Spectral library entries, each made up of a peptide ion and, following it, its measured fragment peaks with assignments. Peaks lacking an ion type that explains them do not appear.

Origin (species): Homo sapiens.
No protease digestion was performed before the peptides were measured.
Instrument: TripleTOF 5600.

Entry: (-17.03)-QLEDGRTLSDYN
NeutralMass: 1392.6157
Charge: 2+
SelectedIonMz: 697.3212
mz: [133.059, 136.074, 197.131, 279.101, 296.122, 393.140, 498.190, 654.316, 682.324, 765.359, 783.368, 868.419, 868.463, 896.451, 908.422, 925.435, 965.480, 983.483, 1023.427, 1040.457, 1080.492, 1098.509, 1261.577]
rel_int: [12, 20, 3, 5, 5, 4, 4, 3, 7, 6, 8, 3, 15, 17, 6, 7, 6, 10, 4, 5, 5, 100, 48]
label: ["y1", "imm(Y)", "a2", "y2-NH3", "y2", "y3-H2O", "y4", "a6", "b6", "b7-H2O", "b7", "y7", "a8", "b8", "y8-NH3", "y8", "b9-H2O", "b9", "y9-NH3", "y9", "b10-H2O", "b10", "b11"]
Confidence: confident, 99%

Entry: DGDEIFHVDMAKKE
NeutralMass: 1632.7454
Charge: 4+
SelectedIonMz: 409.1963
mz: [110.071, 120.079, 145.062, 173.054, 258.146, 276.153, 288.087, 368.855, 475.282, 606.336, 609.330, 703.327, 721.361, 820.436, 957.479, 1104.552, 1217.637, 1328.686, 1461.701]
rel_int: [57, 58, 25, 26, 15, 38, 16, 78, 18, 57, 61, 19, 35, 36, 62, 51, 89, 100, 52]
label: ["imm(H)", "imm(F)", "a2", "b2", "y2-H2O", "y2", "b3", "y9+++", "y4", "y5", "y10++", "y6-H2O", "y6", "y7", "y8", "y9", "y10", "y11-H2O", "y12"]
Confidence: confident, 99%

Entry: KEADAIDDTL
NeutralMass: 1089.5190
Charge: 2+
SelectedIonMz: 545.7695
mz: [132.101, 215.145, 258.149, 329.175, 363.184, 429.690, 445.192, 480.225, 498.221, 515.241, 628.334, 743.365, 815.390, 858.383, 959.441]
rel_int: [100, 18, 24, 30, 21, 18, 23, 66, 24, 18, 49, 61, 21, 75, 91]
label: ["y1", "y2-H2O", "b2", "b3", "b7-H2O++", "b8++", "y4-H2O", "b9++", "b5-NH3", "b5", "b6", "b7", "y8-H2O", "b8", "b9"]
Confidence: confident, 99%

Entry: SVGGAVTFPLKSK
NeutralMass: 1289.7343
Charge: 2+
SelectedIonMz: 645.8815
mz: [129.102, 159.117, 234.144, 339.243, 354.183, 362.242, 372.185, 453.246, 471.267, 524.315, 552.826, 554.307, 554.373, 572.375, 719.442, 820.504, 919.576, 972.578, 990.637, 1047.611, 1086.619, 1104.670, 1144.653]
rel_int: [7, 5, 6, 7, 6, 3, 3, 5, 4, 3, 7, 3, 4, 26, 17, 35, 32, 4, 7, 3, 4, 100, 6]
label: ["y1-H2O", "a2", "y2", "int PLK", "b5-H2O", "y3", "b5", "b6-H2O", "b6", "y10++", "y11++", "b7-H2O", "y5-H2O", "y5", "y6", "y7", "y8", "y9-H2O", "y9", "y10", "y11-H2O", "y11", "b12"]
Confidence: confident, 99%